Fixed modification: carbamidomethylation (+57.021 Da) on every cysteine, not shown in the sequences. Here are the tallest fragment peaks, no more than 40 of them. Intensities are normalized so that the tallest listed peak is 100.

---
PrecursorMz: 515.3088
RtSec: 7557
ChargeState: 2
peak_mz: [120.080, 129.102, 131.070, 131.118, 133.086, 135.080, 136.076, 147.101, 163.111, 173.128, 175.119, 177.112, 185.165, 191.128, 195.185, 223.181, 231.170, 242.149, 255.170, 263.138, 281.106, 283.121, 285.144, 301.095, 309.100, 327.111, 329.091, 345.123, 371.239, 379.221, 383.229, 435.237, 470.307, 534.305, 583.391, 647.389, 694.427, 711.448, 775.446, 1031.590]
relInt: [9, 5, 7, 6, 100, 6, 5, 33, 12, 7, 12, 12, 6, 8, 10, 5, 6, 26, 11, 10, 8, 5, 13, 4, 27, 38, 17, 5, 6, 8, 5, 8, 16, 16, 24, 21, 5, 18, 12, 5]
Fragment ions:
175.119	y1 +R
435.237	y3 +LM[Oxidation]
534.305	y4 +V
647.389	y5 +I
775.446	y6 +Q
255.170	b2 +[Acetyl]-VI
383.229	b3 +Q
371.239	y3-CH4SO
470.307	y4-CH4SO
583.391	y5-CH4SO
711.448	y6-CH4SO
Shortlist:
- [Acetyl]-VIQIVLM[Oxidation]R 85%
PTMs: acetylation on the N-terminus and oxidation on M7; Formula: C46H84N12O12S; Theoretical neutral mass: 1028.6052 Da; Precursor mass error: -2.1 ppm; Cleavages seen: 5 of 7; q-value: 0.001; Protein: Protein kinase C delta type (PRKCD, Q05655); Position in protein: 68-75; Taxon: Homo sapiens; Stretches of unproven order: V1-I2, L6-M7

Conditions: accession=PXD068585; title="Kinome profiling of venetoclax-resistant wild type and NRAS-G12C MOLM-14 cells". The sample analysed here came from Homo sapiens. Sample conditions: strain: MOLM-14; material: cells; genotype: NRAS G12C; extract: multiplexed kinase inhibitor bead enrichment. The digesting enzyme was trypsin. The instrument in this experiment was Q Exactive HF; ions were fragmented by HCD.